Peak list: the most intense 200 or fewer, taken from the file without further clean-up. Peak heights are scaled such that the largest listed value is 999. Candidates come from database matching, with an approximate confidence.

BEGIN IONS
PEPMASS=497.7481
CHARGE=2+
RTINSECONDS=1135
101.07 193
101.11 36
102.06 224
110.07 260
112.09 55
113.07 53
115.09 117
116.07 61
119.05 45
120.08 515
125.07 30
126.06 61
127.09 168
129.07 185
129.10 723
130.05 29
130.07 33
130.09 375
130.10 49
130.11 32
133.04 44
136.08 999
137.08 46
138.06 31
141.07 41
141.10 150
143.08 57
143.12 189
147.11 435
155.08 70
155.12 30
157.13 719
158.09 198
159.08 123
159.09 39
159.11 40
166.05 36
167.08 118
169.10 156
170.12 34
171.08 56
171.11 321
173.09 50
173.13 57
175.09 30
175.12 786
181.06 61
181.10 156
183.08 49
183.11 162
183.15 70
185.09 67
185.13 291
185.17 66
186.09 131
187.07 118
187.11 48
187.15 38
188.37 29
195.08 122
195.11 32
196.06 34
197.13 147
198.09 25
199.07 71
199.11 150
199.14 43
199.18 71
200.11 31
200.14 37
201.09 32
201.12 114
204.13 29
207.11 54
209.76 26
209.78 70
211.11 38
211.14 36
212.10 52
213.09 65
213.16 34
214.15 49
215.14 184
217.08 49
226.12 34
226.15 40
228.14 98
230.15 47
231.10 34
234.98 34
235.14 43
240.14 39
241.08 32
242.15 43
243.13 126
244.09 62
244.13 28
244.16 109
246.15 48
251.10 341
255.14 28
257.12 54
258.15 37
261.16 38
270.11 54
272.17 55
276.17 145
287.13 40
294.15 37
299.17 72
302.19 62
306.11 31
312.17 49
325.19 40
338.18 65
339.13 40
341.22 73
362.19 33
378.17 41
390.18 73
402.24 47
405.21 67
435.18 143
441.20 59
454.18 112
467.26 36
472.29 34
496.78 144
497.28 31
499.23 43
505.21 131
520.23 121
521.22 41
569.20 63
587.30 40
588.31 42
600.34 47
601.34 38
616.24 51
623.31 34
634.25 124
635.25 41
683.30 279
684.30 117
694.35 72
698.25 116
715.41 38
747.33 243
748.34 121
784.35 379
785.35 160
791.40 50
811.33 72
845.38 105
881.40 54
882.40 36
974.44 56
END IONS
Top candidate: LPTYDETR
Estimated confidence: 99%
Modifications: none
Molecular formula: C43H67N11O16
Calculated mass: 993.4767 Da
Mass error: +4.9 ppm
Intensity explained: 22%
Backbone bonds with an ion: 7 of 7
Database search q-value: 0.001
Protein match: isoleucine--tRNA ligase (PTTT1_LOCUS22731, A0A8J9X4S7)
Taxon: Phaeodactylum tricornutum
Residues whose order the peaks leave open: none
Annotated peaks:
102.06 E immonium
112.09 R-NH3 immonium
136.08 Y immonium
137.08 Y immonium+i
158.09 y1-NH3
175.12 y1
183.15 a2
211.14 b2
276.17 y2
405.21 y3
441.20 y7^2
520.23 y4
683.30 y5
784.35 y6
785.35 y6+i
881.40 y7
882.40 y7+i

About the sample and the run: Sample species: Phaeodactylum tricornutum. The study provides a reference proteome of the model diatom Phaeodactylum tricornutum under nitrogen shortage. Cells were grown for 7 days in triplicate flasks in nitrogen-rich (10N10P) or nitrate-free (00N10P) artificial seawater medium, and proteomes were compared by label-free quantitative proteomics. The peptides come from proteins digested with trypsin. Spectra were recorded on Q Exactive HF using HCD fragmentation.